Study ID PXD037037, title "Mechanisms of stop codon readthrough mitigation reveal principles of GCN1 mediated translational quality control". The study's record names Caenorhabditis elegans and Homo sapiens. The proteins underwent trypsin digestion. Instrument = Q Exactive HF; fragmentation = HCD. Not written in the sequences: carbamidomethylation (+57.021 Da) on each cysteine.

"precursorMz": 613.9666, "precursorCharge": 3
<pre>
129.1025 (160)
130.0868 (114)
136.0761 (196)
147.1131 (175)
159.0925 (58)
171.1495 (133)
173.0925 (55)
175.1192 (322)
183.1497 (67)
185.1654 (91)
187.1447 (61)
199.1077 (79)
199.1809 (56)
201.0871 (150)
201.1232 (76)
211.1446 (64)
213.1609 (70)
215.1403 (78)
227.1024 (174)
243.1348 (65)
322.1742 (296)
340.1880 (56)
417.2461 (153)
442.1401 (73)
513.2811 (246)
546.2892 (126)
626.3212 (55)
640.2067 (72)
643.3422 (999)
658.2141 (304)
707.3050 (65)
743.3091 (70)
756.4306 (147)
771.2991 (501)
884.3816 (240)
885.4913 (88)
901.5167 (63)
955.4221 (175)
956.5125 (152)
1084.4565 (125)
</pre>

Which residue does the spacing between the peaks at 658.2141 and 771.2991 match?
gap=113.0850; residue=leucine or isoleucine (L/I); residue mass=113.0841

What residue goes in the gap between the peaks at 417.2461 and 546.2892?
Gap of 129.0431 observed, consistent with residue mass 129.0426 for glutamate (E).

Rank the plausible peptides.
[+42.0106]-M[+15.9949]DHSELIAELPEIER
Reliability: confident, 99%

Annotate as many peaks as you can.
- internal AE-CO, 173.0925
- y(1)+, 175.1192
- internal LP-CO, 183.1497
- internal PE-CO, 199.1077
- internal AE, 201.0871
- internal LP, 211.1446
- internal EL-CO, 215.1403
- internal PE, 227.1024
- internal EL, 243.1348
- y(5)++, 322.1742
- internal ELP, 340.1880
- y(3)+, 417.2461
- b(3)+, 442.1401
- y(4)+, 546.2892
- y(5)-NH3+, 626.3212
- b(5)-H2O+, 640.2067
- y(5)+, 643.3422
- b(5)+, 658.2141
- b(6)-CH4SO+, 707.3050
- a(6)+, 743.3091
- y(6)+, 756.4306
- b(6)+, 771.2991
- b(7)+, 884.3816
- b(8)+, 955.4221
- y(8)+, 956.5125
- b(9)+, 1084.4565